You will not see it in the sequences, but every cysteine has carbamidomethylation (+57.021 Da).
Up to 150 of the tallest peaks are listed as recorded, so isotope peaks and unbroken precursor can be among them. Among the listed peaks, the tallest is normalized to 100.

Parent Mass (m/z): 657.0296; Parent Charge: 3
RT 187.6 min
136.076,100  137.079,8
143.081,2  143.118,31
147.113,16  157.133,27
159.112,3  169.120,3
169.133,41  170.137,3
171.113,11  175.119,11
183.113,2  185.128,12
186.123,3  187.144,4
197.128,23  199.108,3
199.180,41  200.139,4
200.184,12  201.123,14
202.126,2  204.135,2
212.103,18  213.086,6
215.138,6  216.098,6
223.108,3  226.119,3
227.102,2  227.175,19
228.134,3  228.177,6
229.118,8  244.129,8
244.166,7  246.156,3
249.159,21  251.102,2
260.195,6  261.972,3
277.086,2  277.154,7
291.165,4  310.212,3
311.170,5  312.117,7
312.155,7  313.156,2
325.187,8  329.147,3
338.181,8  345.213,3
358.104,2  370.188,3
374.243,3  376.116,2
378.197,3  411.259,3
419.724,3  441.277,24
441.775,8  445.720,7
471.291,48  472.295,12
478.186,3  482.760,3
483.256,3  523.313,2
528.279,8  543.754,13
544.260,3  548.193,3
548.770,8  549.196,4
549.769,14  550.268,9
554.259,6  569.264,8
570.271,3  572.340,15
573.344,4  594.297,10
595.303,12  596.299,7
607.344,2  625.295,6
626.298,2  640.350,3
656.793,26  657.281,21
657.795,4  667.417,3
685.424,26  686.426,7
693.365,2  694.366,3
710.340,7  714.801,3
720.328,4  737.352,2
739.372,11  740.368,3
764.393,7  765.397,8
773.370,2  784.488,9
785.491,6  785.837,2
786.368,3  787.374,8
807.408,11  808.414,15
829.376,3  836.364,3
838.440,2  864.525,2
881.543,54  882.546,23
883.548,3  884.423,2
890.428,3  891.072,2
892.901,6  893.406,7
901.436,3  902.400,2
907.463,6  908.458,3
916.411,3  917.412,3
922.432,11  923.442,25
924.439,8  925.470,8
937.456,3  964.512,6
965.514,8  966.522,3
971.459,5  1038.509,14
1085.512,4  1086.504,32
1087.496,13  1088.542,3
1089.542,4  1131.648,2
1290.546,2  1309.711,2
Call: GIDKNPNVSYPVLTPNLK - 99%
Theoretical neutral mass: 1968.0680 Da
Precursor mass error: -0.5 ppm
Matched intensity: 38%
Bonds covered: 13 of 17
Source protein: hydroxymethylglutaryl-CoA lyase (TRIADDRAFT_61193, B3SAA4)
Measured neutral mass: 1968.067 Da
Peak labels:
147.113 y(1)
260.195 y(2)
374.243 y(3)
471.291 y(4)
572.340 y(5)
685.424 y(6)
784.488 y(7)
881.543 y(8)
441.277 y(8)^2
1131.648 y(10)
171.113 b(2)
528.279 b(5)
739.372 b(7)
370.188 b(7)^2
838.440 b(8)
419.724 b(8)^2
925.470 b(9)
1088.542 b(10)
667.417 y(6)-H2O
864.525 y(8)-NH3
607.344 y(11)-NH3^2
199.108 b(4)-NH3^2
907.463 b(9)-H2O
143.118 a(2)
310.212 internal PVL
311.170 internal PNV
325.187 internal PNL
411.259 internal PVLT
136.076 immonium Y
137.079 immonium Y+i
441.775 y(8)^2+i
472.295 y(4)+i
573.344 y(5)+i
686.426 y(6)+i
785.491 y(7)+i
882.546 y(8)+i
883.548 y(8)+2i
1089.542 b(10)+i

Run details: The sample under study is from Trichoplax sp. H2. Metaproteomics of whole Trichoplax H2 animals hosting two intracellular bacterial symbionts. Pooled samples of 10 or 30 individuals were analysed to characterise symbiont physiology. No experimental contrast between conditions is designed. Experimental condition: material: whole animals. The proteins underwent trypsin digestion. Instrument and fragmentation method: Q Exactive, HCD.